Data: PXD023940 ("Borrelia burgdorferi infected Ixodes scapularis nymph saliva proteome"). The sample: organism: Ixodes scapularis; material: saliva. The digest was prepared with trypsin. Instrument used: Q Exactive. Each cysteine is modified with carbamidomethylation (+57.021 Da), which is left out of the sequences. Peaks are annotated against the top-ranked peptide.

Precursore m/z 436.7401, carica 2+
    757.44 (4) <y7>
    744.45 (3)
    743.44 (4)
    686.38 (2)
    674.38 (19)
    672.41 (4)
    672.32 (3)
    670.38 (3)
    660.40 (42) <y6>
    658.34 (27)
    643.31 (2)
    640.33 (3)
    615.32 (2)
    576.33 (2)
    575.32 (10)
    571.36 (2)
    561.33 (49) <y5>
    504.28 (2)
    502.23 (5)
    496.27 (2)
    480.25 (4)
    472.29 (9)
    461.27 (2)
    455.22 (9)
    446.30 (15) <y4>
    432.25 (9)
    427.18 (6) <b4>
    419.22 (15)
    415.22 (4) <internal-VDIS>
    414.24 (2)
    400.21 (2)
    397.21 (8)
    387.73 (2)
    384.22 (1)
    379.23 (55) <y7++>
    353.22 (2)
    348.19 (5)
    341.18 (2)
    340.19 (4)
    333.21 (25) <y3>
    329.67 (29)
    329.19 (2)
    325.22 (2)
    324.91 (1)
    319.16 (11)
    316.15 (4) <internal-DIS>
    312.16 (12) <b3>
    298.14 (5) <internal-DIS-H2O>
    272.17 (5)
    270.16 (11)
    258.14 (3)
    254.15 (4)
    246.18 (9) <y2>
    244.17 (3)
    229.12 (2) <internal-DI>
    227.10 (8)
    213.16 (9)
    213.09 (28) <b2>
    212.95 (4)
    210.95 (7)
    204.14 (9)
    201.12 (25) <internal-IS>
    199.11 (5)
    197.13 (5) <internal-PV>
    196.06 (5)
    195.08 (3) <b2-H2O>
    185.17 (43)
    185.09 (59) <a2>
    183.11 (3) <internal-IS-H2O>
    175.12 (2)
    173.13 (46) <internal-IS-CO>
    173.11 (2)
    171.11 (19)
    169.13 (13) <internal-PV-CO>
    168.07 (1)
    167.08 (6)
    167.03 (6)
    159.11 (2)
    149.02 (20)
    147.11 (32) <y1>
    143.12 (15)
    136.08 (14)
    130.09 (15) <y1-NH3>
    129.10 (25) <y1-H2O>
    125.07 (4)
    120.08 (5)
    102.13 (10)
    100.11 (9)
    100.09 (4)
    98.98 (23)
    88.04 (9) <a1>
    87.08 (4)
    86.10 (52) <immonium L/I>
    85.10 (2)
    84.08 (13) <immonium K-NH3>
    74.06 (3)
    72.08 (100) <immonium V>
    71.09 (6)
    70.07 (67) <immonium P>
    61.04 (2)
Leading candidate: DPVDISVK
Certainty: secure
Competing matches: none
Elemental formula: C38H65N9O14 | Theoretical neutral mass: 871.4651 Da | Error: +0.6 ppm | Share of listed intensity explained: 60% | Backbone bonds with an ion: 7 of 7 | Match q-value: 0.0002 | Neutral mass: 871.466 Da | Order not shown by the fragments: none